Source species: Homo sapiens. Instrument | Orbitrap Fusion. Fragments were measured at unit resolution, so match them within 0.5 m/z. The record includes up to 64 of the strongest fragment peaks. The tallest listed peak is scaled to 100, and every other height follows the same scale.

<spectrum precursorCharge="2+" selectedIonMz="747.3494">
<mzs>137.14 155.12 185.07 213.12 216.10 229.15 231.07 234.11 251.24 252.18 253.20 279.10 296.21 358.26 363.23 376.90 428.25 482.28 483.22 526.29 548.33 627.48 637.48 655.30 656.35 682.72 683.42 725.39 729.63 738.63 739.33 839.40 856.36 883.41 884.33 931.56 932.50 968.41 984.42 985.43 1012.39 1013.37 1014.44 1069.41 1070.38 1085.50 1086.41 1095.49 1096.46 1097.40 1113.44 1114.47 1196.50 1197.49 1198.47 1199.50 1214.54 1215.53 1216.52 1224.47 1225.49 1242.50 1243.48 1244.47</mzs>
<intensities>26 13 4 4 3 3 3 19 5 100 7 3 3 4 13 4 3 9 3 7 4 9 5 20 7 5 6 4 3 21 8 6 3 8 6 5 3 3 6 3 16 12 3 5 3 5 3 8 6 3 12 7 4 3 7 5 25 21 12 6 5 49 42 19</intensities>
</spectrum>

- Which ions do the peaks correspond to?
  252.18	y2
1242.50	b10
1243.48	b10 isotope
137.14	y1-H2O
1214.54	a10
738.63	precursor-H2O++
655.30	b5
234.11	y2-H2O
1012.39	b8
363.23	y3-H2O
155.12	y1
1013.37	b8 isotope
1113.44	b9
482.28	y4
883.41	b7
1095.49	b9-H2O
739.33	precursor-NH3++
1198.47	y10
1114.47	b9 isotope
656.35	b5 isotope
526.29	b4
839.40	y7
1224.47	b10-H2O
884.33	b7 isotope
984.42	a8
1085.50	a9
1199.50	y10 isotope
725.39	y6-NH3
483.22	y4 isotope
968.41	y8
296.21	b2
279.10	b2-NH3

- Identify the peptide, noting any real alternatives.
  ER[Label:13C(6)15N(4)]TEEPMETEPK[Label:13C(6)15N(2)]
Match confidence: 99%

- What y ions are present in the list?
  y1, y2, y4, y7, y8 and y10.

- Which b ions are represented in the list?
  b2, b4, b5, b7, b8, b9 and b10.

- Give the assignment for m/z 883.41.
  Peak at m/z 883.41, assigned b7: the first 7 residues (ERTEEPM), charge 1+.

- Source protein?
  Chromodomain-helicase-DNA-binding protein 4 (CHD4, Q14839), residues 1625 to 1636.